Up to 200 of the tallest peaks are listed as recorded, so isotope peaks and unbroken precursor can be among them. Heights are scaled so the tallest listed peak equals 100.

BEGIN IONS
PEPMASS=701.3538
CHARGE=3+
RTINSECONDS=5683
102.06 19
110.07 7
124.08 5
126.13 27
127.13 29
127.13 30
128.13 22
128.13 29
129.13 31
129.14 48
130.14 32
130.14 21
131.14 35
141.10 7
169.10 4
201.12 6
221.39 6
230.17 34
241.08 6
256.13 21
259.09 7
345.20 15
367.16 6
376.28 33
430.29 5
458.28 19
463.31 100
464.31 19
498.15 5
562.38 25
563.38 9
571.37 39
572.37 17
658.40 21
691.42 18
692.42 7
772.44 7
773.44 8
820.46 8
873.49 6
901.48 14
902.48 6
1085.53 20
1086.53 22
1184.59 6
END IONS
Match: (tmt)-DLLSNEDS(ph)VEEVSK(tmt)
Certainty: very strong, 99%
Alternatives: n/a
Molecular formula: C80[13C]8H147N18[15N]2O36P | Calculated monoisotopic mass: 2101.0234 Da | Explained intensity: 92% | Organism: Mus musculus | Observed mass: 2101.040 Da
Peak assignments:
102.06,E immonium
126.13,reporter ion
127.13,reporter ion
127.13,reporter ion
128.13,reporter ion
128.13,reporter ion
129.13,reporter ion
129.14,reporter ion
130.14,reporter ion
130.14,reporter ion
131.14,reporter ion
201.12,int LS
230.17,intact tag
241.08,int EE-H2O
259.09,int EE
345.20,b1
376.28,y1
430.29,a2
458.28,b2
463.31,y2
464.31,y2 isotope
562.38,y3
563.38,y3 isotope
571.37,b3
572.37,b3 isotope
658.40,b4
691.42,y4
692.42,y4 isotope
772.44,b5
820.46,y5
873.49,a6
901.48,b6
902.48,b6 isotope
1085.53,b8-H3PO4
1086.53,y7
1184.59,b9-H3PO4

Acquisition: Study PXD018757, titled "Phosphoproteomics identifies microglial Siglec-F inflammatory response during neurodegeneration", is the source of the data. Species: Mus musculus. The sample: method: TMT labelled, phosphopeptide enrichment, LC-MS/MS. Protease for the digest: trypsin. How were the ions fragmented? By HCD.